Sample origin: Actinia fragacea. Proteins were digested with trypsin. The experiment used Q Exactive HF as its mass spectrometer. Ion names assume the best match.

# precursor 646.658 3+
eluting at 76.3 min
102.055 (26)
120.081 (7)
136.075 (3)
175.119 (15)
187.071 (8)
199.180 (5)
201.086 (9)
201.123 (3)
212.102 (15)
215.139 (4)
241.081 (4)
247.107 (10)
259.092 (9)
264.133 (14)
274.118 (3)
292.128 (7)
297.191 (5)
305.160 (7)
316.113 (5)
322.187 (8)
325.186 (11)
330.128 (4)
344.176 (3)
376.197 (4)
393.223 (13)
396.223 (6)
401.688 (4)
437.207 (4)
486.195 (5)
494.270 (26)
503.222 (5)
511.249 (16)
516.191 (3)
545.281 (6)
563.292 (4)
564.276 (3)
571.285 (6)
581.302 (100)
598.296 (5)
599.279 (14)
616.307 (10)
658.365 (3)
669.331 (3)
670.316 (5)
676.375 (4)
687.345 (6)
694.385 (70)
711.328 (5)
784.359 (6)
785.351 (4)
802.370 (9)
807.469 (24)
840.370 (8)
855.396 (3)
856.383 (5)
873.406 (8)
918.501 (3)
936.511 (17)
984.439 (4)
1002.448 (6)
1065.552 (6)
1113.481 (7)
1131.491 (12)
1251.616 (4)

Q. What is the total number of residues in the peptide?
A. 17 amino acid residues.

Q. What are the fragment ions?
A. 102.06: E immonium; 120.08: F immonium; 136.08: Y immonium; 175.12: y_1; 187.07: int(AD); 201.09: int(AE); 201.12: int(LS); 212.10: int(PN); 241.08: int(EE-18); 259.09: int(EE); 264.13: a_2; 274.12: b_2-18; 292.13: b_2; 305.16: y_2-17; 316.11: int(DAE); 322.19: y_2; 325.19: int(PNI); 330.13: int(AEE); 376.20: y_3-17; 393.22: y_3; 396.22: int(PNIA); 486.20: b_4-17; 494.27: y_4; 503.22: b_4; 511.25: int(PNIAD); 563.29: y_5-18; 564.28: y_5-17; 581.30: y_5; 598.30: b_5-18; 599.28: b_5-17; 616.31: b_5; 669.33: b_6-18; 670.32: b_6-17; 676.38: y_6-18; 687.35: b_6; 694.39: y_6; 784.36: b_7-18; 785.35: b_7-17; 802.37: b_7; 807.47: y_7; 855.40: b_8-18; 856.38: b_8-17; 873.41: b_8; 918.50: y_8-18; 936.51: y_8; 984.44: b_9-18; 1002.45: b_9; 1065.55: y_9; 1113.48: b_10-18; 1131.49: b_10; 1251.62: y_11

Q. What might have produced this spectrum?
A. QYPNIADAEELLSTAFR
Posterior probability: 99%

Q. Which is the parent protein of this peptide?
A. Uncharacterized protein LOC116306116 (LOC116306116, A0A6P8IXB5, Actinia tenebrosa), residues 528 to 544.

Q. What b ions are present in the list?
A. b2, b4, b5, b6, b7, b8, b9 and b10.